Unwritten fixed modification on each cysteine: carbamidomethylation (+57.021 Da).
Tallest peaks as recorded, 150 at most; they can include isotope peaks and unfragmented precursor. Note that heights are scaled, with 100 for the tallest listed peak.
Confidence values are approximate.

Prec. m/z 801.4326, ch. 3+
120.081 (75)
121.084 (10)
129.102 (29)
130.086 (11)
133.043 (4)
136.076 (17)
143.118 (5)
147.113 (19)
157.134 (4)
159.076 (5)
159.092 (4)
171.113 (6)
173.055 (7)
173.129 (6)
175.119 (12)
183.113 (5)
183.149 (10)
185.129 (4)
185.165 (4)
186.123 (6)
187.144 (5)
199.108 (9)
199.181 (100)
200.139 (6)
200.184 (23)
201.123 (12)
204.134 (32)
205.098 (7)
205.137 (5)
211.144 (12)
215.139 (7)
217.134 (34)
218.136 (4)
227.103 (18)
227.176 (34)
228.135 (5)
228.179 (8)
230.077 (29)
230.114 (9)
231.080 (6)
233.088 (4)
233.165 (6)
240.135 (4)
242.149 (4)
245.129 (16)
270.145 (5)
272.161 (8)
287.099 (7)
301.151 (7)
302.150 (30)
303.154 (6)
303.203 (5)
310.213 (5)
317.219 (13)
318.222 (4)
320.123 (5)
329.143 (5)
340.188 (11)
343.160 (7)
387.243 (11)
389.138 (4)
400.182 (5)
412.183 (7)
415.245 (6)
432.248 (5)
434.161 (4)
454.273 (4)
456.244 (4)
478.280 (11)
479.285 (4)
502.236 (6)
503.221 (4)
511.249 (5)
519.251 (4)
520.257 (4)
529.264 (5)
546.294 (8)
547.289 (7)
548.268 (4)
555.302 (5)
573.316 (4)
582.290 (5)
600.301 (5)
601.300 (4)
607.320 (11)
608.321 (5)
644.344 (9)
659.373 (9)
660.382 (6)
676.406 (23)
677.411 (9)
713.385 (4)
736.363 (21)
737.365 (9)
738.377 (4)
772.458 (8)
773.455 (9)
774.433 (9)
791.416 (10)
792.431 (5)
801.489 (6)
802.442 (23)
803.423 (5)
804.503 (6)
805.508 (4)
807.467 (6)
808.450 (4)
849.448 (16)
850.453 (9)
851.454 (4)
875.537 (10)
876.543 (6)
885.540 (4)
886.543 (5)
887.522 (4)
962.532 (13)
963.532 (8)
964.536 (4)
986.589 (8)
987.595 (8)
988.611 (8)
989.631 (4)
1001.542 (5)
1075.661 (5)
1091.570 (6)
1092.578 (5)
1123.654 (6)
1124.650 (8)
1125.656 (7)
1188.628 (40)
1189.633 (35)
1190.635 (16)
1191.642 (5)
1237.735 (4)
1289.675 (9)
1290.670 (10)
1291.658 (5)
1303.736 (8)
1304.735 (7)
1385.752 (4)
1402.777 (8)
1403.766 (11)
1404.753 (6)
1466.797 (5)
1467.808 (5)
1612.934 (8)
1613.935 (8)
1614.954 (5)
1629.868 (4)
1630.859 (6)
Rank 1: DGGVTVAISTVLTPELIEEGFVR
Confidence in the match: 99%
Modifications: none; Elemental formula: C107H176N26O36; Calculated monoisotopic mass: 2401.2741 Da; Mass error: +0.8 ppm; Intensity explained: 31%
Identified fragments: 175.119 y1, 478.280 y4, 607.320 y5, 736.363 y6, 849.448 y7, 962.532 y8, 1091.570 y9, 546.294 y9²⁺, 1188.628 y10, 1289.675 y11, 173.055 b2, 230.077 b3, 329.143 b4, 529.264 b6, 600.301 b7, 713.385 b8, 412.183 b5-H2O, 511.249 b6-H2O, 582.290 b7-H2O, 301.151 a4, 272.161 internal-TVA, 340.188 internal-PEL, 120.081 imm(F), 121.084 imm(F) isotope, 231.080 b3 isotope, 479.285 y4 isotope, 601.300 b7 isotope, 608.321 y5 isotope, 737.365 y6 isotope, 850.453 y7 isotope, 851.454 y7 2nd isotope, 963.532 y8 isotope, 964.536 y8 2nd isotope, 1092.578 y9 isotope, 1189.633 y10 isotope, 1190.635 y10 2nd isotope, 1191.642 y10 3rd isotope, 1290.670 y11 isotope

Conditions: The peptides result from digestion with trypsin. Fragmentation: HCD; instrument: Q Exactive HF.